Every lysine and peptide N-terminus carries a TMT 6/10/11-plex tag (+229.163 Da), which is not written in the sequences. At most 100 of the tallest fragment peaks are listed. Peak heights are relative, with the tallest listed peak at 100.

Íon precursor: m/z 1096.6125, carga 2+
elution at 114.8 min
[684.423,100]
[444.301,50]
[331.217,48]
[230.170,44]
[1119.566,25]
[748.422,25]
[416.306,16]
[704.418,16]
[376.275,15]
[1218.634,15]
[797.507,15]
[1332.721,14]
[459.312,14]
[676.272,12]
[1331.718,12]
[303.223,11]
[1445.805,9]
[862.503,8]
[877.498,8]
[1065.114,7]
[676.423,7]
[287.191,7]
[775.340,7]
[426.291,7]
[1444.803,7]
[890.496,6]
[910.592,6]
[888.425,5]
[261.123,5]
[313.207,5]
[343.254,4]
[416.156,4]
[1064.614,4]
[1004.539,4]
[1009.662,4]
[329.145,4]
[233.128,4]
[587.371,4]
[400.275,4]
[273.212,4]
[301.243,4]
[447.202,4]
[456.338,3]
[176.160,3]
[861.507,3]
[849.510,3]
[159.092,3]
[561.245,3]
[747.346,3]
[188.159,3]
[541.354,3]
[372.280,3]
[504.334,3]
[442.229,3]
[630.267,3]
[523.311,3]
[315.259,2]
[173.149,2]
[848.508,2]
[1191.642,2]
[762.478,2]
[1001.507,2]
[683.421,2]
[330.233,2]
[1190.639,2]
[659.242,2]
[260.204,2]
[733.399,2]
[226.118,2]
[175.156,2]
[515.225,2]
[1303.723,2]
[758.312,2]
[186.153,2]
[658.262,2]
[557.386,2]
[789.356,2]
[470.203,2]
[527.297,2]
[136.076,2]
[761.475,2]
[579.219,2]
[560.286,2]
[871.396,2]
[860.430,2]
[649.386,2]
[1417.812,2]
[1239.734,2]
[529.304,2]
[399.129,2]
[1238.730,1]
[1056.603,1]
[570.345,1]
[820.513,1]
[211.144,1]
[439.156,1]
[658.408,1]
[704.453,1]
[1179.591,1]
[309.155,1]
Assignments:
  376.275 y1+ +K
  523.311 y2+ +M(ox)
  748.422 y4+ +PQ
  861.507 y5+ +I
  331.217 b1+ +T
  444.301 b2+ +L
  541.354 b3+ +P
  704.418 b4+ +Y
  890.496 b5+ +W
  1004.539 b6+ +N
  1119.566 b7+ +D
  1218.634 b8+ +V
  1331.718 b9+ +I
  1444.803 b10+ +I
  459.312 y2-CH4SO+
  587.371 y3-CH4SO+
  684.423 y4-CH4SO+
  797.507 y5-CH4SO+
  910.592 y6-CH4SO+
  1009.662 y7-CH4SO+
  1238.730 y9-CH4SO+
  426.291 b2-H2O+
  303.223 a1+
  416.306 a2+
  676.423 a4+
  862.503 a5+
  1190.639 a8+
  1303.723 a9+
  1064.614 precursor-CH4SO++
  329.145 internal NDV
  416.156 internal WND
  442.229 internal NDVI
  447.202 internal PYW
  515.225 internal WNDV
  560.286 internal LPYW
  561.245 internal PYWN
  579.219 internal YWND
  676.272 internal PYWND
  775.340 internal PYWNDV
  136.076 imm(Y)
  159.092 imm(W)
  230.170 intact tag
  1065.114 precursor-CH4SO++ M+1
  1191.642 a8+ M+1
  1239.734 y9-CH4SO+ M+1
  1332.721 b9+ M+1
  1445.805 b10+ M+1
Sequence: TLPYWNDVIIPQM(ox)K
How sure: 0.99
Lower-ranked matches: n/a
Modifications: oxidation on M13 | Mass error: -0.6 ppm | Backbone bonds with an ion: 12 of 13 | Measured neutral mass: 2191.210 Da | Residues the ladder does not order: P11-Q12

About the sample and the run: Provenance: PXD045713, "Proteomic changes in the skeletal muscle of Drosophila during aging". The biological material was derived from Drosophila melanogaster. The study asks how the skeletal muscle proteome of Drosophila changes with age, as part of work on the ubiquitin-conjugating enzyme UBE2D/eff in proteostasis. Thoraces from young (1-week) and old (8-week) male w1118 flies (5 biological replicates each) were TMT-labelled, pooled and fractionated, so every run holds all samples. Sample conditions: run type: fraction series; strain: w1118; material: thorax (skeletal muscle), male; mixed conditions: age 1 week and 8 weeks; fraction: 10. The protease used was trypsin. Precursors were fragmented using HCD; instrument: Orbitrap Fusion.